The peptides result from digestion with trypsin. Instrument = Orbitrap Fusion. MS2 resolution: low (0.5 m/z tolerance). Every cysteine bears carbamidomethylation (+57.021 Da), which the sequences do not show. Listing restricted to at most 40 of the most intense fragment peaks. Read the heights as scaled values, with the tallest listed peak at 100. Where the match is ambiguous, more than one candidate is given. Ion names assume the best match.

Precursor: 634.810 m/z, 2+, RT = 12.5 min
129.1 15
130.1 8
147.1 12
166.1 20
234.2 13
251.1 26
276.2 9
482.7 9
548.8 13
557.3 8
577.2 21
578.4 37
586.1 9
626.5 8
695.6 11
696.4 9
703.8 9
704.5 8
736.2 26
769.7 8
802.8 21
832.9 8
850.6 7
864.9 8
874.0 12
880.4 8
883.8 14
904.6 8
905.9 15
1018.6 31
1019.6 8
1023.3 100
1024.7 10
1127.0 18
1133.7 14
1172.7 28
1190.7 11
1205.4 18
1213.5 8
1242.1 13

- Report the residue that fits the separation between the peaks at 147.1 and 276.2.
  The gap comes to 129.1. The residue that fits is glutamate (E), residue mass 129.0.

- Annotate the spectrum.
  * 147.1 = y1
* 276.2 = y2
* 904.6 = y7
* 1018.6 = y8
* 578.4 = y9(2+)
* 251.1 = b2
* 880.4 = b7
* 129.1 = y1-H2O
* 1019.6 = y8 M+1

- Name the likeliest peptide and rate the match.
  IHNEEEQLEK [99%]